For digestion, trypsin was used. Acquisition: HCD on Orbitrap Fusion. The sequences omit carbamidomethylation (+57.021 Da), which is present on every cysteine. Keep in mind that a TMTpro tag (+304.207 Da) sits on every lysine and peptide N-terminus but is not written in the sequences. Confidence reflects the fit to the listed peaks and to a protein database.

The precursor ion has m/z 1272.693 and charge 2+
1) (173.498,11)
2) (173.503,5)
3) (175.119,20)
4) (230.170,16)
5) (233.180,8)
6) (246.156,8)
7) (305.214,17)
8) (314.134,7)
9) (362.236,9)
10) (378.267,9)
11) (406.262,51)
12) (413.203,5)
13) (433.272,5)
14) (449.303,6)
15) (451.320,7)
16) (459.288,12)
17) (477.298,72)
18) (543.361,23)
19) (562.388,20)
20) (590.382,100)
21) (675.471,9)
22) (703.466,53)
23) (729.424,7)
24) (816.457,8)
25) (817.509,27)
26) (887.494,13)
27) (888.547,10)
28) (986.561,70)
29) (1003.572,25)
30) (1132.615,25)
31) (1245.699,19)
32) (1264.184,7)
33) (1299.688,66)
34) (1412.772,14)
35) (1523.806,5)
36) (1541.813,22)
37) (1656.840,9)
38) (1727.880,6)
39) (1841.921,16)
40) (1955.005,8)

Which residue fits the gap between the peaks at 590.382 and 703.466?
The spacing comes out at 113.084. That corresponds to leucine or isoleucine (L/I), residue mass 113.084.

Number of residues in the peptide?
Residue count: 22.

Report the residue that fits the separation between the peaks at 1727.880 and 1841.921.
The two peaks differ by 114.041; this matches asparagine (N), residue mass 114.043.

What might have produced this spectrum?
- TALINADELPTDVASGEALLAR	0.99

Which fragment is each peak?
590.382 → b3
477.298 → b2
986.561 → y10
1299.688 → y13
703.466 → b4
406.262 → b1
817.509 → b5
1003.572 → b7
1132.615 → b8
543.361 → y5
1541.813 → y15
562.388 → a3
175.119 → y1
1245.699 → b9
305.214 → cleaved tag
1841.921 → y18
1412.772 → y14
887.494 → y9
459.288 → b2-H2O
888.547 → b6
378.267 → a1
675.471 → a4
1656.840 → y16
816.457 → y8
246.156 → y2
1955.005 → y19
1264.184 → precursor-NH3^2+
729.424 → y7
314.134 → int(PTD)
449.303 → a2
1727.880 → y17
1523.806 → y15-H2O
413.203 → int(PTDV)